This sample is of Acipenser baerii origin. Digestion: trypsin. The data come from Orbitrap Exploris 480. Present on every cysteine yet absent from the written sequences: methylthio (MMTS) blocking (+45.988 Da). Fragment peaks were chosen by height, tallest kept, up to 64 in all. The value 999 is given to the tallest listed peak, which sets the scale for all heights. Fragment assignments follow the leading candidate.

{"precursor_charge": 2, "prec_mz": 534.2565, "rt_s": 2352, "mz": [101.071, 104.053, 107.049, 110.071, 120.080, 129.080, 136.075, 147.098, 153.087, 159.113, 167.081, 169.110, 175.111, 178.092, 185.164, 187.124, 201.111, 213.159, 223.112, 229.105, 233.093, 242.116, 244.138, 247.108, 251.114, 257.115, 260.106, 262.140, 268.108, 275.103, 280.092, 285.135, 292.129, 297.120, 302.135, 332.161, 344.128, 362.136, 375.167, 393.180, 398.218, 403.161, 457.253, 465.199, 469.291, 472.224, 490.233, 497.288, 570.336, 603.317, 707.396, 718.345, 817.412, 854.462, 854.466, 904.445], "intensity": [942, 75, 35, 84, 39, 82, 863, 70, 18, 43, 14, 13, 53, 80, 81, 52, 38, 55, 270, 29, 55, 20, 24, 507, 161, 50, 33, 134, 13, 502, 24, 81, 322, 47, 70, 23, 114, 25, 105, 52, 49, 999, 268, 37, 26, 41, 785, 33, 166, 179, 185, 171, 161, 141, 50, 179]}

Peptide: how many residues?
It has 9 residues.

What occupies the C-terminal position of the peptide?
K, that is, lysine.

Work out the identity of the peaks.
262.140 [y2], 393.180 [y3], 490.233 [y4], 603.317 [y5], 718.345 [y6], 817.412 [y7], 904.445 [y8], 465.199 [b4], 375.167 [y3-H2O], 472.224 [y4-H2O], 233.093 [b2-H2O], 332.161 [b3-H2O], 302.135 [int. SVD], 344.128 [int. PMD], 104.053 [Imm-M], 136.075 [Imm-Y]

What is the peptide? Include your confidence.
YSVDIPMDK
Est. probability: 0.99

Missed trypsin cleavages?
Count: 0.

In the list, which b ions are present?
b4.

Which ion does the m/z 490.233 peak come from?
The signal at m/z 490.233 corresponds to y4, namely the last 4 residues (PMDK), charge 1+.

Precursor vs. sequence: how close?
Error -1.9 ppm vs. calculated m/z 534.2575.